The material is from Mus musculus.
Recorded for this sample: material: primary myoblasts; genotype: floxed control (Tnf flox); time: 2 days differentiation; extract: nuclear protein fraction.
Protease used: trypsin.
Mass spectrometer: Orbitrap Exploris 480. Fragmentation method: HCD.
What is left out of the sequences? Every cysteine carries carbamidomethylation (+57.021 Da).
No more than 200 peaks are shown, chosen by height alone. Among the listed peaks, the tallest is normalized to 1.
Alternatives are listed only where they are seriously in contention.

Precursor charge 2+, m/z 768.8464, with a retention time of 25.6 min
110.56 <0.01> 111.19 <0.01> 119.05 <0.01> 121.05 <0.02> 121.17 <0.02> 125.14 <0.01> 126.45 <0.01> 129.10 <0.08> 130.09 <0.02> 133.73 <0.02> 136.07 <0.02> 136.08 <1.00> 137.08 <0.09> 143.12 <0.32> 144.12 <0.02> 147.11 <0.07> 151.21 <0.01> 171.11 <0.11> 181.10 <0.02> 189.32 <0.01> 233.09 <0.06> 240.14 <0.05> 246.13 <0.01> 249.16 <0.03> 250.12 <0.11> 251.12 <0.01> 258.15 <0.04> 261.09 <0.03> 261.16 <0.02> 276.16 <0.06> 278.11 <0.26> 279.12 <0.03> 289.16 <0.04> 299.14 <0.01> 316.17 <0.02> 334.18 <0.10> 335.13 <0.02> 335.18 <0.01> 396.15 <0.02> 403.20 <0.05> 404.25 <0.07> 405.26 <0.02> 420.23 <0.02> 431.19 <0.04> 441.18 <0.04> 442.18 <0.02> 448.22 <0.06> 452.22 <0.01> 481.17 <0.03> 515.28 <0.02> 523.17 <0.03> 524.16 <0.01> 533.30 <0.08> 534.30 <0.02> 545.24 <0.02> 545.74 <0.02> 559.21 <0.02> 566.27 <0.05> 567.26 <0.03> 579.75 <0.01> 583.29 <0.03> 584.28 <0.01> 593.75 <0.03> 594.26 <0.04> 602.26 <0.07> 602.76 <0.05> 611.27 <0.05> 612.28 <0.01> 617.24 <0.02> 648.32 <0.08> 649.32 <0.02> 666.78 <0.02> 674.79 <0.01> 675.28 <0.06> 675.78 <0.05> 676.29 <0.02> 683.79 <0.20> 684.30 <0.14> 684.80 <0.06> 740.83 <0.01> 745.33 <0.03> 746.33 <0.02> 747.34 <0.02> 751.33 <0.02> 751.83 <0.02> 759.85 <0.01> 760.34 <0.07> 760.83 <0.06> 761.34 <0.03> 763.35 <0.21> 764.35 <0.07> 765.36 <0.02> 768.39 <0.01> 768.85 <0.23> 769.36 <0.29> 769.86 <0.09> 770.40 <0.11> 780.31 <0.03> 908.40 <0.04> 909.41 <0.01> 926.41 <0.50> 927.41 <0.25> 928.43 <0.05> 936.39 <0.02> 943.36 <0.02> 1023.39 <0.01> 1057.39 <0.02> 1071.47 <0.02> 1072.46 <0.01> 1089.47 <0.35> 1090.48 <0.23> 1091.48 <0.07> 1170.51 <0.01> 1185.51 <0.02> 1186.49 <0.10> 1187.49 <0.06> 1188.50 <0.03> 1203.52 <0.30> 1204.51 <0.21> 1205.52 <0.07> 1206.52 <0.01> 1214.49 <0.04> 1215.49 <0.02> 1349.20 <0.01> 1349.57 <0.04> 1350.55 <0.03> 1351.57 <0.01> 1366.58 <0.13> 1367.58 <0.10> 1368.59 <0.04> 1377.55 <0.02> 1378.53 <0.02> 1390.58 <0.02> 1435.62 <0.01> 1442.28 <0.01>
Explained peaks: 147.11 -> y1 +K, 276.16 -> y2 +E, 404.25 -> y3 +K, 533.30 -> y4 +E, 648.32 -> y5 +D, 763.35 -> y6 +D, 926.41 -> y7 +Y, 1089.47 -> y8 +Y, 545.24 -> y8^2, 1203.52 -> y9 +N, 602.26 -> y9^2, 1366.58 -> y10 +Y, 683.79 -> y10^2, 171.11 -> b2 +GL, 334.18 -> b3 +Y, 448.22 -> b4 +N, 611.27 -> b5 +Y, 1390.58 -> b11, 129.10 -> y1-H2O, 130.09 -> y1-NH3, 258.15 -> y2-H2O, 515.28 -> y4-H2O, 745.33 -> y6-H2O, 908.40 -> y7-H2O, 1071.47 -> y8-H2O, 1072.46 -> y8-NH3, 1185.51 -> y9-H2O, 1186.49 -> y9-NH3, 593.75 -> y9-NH3^2, 1349.57 -> y10-NH3, 674.79 -> y10-H2O^2, 675.28 -> y10-NH3^2, 316.17 -> b3-H2O, 431.19 -> b4-NH3, 594.26 -> b5-NH3, 143.12 -> a2, 420.23 -> a4, 583.29 -> a5, 759.85 -> precursor-H2O^2, 760.34 -> precursor-NH3^2, 250.12 -> int(YN-CO), 278.11 -> int(YN), 441.18 -> int(YNY), 523.17 -> int(YDDE), 136.08 -> imm(Y), 137.08 -> imm(Y) iso1, 144.12 -> a2 iso1, 251.12 -> int(YN-CO) iso1, 279.12 -> int(YN) iso1, 335.18 -> b3 iso1, 405.26 -> y3 iso1, 442.18 -> int(YNY) iso1, 534.30 -> y4 iso1, 545.74 -> y8^2 iso1, 602.76 -> y9^2 iso1, 649.32 -> y5 iso1, 675.78 -> y10-NH3^2 iso1, 676.29 -> y10-NH3^2 iso2, 684.30 -> y10^2 iso1, 684.80 -> y10^2 iso2, 746.33 -> y6-H2O iso1, 747.34 -> y6-H2O iso2, 764.35 -> y6 iso1, 765.36 -> y6 iso2, 927.41 -> y7 iso1, 1090.48 -> y8 iso1, 1091.48 -> y8 iso2, 1187.49 -> y9-NH3 iso1, 1188.50 -> y9-NH3 iso2, 1204.51 -> y9 iso1, 1205.52 -> y9 iso2, 1206.52 -> y9 iso3, 1367.58 -> y10 iso1, 1368.59 -> y10 iso2
Ranked matches:
1. GLYNYYDDEKEK (0.99)
Elemental formula: C69H97N15O25
Precursor error: +0.2 ppm
Matched intensity: 77%
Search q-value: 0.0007
Protein: Serpin H1 (Serpinh1, P19324)
Location: 240-251
Order not shown by the fragments: G1-L2